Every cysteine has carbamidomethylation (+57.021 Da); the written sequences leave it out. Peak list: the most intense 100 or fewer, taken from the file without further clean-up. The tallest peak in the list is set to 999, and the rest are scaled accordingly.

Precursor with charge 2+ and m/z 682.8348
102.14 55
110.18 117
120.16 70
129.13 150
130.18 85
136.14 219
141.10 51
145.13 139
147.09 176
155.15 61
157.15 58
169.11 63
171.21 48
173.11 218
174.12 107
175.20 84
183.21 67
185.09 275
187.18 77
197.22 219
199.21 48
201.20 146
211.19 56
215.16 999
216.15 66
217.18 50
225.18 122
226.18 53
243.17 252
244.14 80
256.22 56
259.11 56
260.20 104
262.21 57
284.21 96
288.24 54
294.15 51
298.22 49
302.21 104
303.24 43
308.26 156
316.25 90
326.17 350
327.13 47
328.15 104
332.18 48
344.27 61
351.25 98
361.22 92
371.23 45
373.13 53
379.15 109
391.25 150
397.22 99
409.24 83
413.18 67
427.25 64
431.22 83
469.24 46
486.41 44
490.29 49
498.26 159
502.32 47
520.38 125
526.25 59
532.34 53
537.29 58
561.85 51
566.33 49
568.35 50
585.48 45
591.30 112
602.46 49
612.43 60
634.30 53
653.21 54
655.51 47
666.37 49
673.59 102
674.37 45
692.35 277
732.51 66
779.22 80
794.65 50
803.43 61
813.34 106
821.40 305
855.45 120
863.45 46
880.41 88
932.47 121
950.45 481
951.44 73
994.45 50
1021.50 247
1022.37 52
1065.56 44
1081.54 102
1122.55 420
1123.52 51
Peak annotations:
102.14 → a1
129.13 → y1-H2O
147.09 → y1
215.16 → a2
225.18 → b2-H2O
243.17 → b2
260.20 → y2
316.25 → a3
326.17 → b3-H2O
344.27 → b3
391.25 → y3
397.22 → b4-H2O
520.38 → y4
526.25 → b5-H2O
591.30 → y5
692.35 → y6
803.43 → y7-H2O
821.40 → y7
932.47 → y8-H2O
950.45 → y8
951.44 → y8 isotope
1021.50 → y9
1022.37 → y9 isotope
1122.55 → y10
1123.52 → y10 isotope
Candidates:
1. EITAEETAEMLK (0.99)
PTMs: none
Formula: C57H97N13O23S
Calculated mass: 1363.6541 Da
Precursor mass error: +0.7 ppm
Intensity explained: 46%
Neutral mass: 1363.655 Da

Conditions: This one is from Salmonella phage SPN3US. Sample conditions: material: cells; medium: M9CA medium with glucose. For digestion, trypsin was used. The mass spectrometer used for acquisition was Orbitrap Fusion Lumos. Fragment tolerance: 0.5 m/z.